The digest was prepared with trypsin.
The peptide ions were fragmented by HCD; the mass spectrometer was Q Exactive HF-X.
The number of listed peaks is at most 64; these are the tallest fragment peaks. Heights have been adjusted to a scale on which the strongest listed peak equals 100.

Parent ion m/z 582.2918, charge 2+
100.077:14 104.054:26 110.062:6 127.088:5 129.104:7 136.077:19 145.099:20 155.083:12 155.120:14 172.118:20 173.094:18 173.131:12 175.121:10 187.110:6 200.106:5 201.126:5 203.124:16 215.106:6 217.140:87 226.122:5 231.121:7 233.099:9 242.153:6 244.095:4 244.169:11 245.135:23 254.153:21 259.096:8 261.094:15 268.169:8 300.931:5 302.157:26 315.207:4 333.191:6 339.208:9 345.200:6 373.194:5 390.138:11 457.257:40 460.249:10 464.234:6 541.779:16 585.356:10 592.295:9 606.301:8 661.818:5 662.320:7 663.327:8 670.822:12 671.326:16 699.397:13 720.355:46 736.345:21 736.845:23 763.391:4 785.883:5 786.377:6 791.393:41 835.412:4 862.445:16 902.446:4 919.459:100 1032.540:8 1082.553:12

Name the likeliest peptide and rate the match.
MLGAAGAQMGTR (high)

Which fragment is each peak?
919.459 y10
217.140 a2
720.355 y7
791.393 y8
104.054 imm(M)
302.157 b3
245.135 b2
175.121 y1
592.295 y5
1032.540 y11
663.327 y6
464.234 y4
242.153 int(LGA)
345.200 a4
333.191 y3
373.194 b4
200.106 int(AQ)

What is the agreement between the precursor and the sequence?
Computed m/z 582.2866, giving +8.9 ppm error.

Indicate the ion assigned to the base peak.
The ion observed at m/z 919.459 is y10. It represents the last 10 residues (GAAGAQMGTR), charge 1+.

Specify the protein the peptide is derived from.
Probable nitronate monooxygenase (KII88_02130, A0AB35FXT4, Leuconostoc gelidum), residues 186 to 197 (not unique: other genes encoding it, 1).

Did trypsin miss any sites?
Missed cleavages: none.